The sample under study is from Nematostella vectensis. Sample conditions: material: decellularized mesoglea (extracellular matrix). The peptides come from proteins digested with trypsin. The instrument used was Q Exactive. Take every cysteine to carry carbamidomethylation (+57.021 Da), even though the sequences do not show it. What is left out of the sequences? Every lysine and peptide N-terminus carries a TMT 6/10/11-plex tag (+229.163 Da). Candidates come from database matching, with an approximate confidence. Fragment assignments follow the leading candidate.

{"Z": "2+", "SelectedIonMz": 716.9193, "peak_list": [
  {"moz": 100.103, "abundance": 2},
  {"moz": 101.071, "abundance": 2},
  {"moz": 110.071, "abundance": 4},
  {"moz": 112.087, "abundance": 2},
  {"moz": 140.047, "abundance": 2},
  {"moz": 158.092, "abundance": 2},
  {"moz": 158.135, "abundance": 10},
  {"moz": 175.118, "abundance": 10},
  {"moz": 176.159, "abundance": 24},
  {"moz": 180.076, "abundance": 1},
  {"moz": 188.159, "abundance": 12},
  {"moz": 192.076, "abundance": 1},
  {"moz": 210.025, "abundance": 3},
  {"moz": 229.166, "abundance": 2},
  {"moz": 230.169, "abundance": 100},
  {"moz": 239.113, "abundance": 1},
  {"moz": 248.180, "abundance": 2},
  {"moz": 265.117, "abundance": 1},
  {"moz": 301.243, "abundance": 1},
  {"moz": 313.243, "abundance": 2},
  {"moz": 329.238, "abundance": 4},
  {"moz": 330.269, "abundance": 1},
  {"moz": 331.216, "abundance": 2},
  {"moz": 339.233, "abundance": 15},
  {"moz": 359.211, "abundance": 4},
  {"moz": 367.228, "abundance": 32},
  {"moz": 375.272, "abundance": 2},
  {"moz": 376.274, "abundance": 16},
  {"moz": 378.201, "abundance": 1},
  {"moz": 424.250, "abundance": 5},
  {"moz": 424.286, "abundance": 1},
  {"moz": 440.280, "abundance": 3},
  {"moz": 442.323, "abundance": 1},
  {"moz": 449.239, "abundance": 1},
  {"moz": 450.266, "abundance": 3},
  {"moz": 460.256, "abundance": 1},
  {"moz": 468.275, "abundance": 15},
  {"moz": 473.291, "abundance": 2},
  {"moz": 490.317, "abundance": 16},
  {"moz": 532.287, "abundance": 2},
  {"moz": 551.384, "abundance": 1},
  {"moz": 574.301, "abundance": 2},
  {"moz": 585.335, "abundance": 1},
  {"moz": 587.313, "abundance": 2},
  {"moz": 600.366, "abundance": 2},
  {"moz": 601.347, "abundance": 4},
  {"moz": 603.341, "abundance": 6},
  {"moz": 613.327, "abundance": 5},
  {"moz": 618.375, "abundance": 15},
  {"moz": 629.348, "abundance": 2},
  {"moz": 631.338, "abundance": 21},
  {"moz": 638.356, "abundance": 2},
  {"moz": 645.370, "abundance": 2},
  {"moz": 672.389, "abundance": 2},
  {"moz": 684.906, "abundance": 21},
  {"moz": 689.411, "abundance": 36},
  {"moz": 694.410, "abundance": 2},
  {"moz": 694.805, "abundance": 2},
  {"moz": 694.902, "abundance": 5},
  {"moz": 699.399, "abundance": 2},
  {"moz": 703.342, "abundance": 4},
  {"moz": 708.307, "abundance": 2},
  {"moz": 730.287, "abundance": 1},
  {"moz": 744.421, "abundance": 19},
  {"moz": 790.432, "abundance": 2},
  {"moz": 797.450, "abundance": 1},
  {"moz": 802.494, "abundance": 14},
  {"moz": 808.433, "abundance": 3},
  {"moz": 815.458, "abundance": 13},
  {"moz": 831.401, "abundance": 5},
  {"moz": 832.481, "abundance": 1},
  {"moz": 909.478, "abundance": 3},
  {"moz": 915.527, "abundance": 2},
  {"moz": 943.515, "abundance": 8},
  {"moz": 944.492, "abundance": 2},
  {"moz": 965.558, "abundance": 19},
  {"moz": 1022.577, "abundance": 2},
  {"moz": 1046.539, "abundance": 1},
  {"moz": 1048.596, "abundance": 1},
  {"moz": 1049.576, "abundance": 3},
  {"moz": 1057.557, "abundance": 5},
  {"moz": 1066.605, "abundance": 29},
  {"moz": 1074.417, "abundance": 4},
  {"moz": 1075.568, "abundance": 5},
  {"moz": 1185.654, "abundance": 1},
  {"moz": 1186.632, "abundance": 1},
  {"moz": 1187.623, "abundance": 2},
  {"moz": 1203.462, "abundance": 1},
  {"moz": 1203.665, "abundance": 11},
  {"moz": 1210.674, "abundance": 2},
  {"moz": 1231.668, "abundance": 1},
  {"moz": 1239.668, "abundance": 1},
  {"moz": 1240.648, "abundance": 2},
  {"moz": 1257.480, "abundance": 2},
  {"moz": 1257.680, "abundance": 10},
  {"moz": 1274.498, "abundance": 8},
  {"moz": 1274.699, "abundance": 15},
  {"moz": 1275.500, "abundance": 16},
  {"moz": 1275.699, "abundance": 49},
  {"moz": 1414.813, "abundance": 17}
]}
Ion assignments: 101.07 -> Q immonium; 110.07 -> H immonium; 230.17 -> cleaved tag; 265.12 -> internal TY; 339.23 -> a1; 367.23 -> b1; 376.27 -> y1; 378.20 -> internal TYI; 440.28 -> a2; 449.24 -> internal TYIA; 450.27 -> b2-H2O; 468.28 -> b2; 473.29 -> y2-NH3; 490.32 -> y2; 600.37 -> y3-H2O; 601.35 -> y3-NH3; 603.34 -> a3; 613.33 -> b3-H2O; 618.38 -> y3; 631.34 -> b3; 672.39 -> y4-NH3; 689.41 -> y4; 744.42 -> b4; 797.45 -> b5-H2O; 802.49 -> y5; 815.46 -> b5; 915.53 -> a6; 943.52 -> b6; 965.56 -> y6; 1048.60 -> y7-H2O; 1049.58 -> y7-NH3; 1057.56 -> b7; 1066.61 -> y7
Suggested sequence: HTYIAQNK
Conf.: confident, 99%
Mods: only the fixed ones; Calculated monoisotopic mass: 1431.8240 Da; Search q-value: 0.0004; Protein: Integrin alpha-2 domain-containing protein (NEMVEDRAFT_v1g238305, A7RHH6); Protein positions: 1019-1026; Species: Nematostella vectensis; Stretches of unproven order: none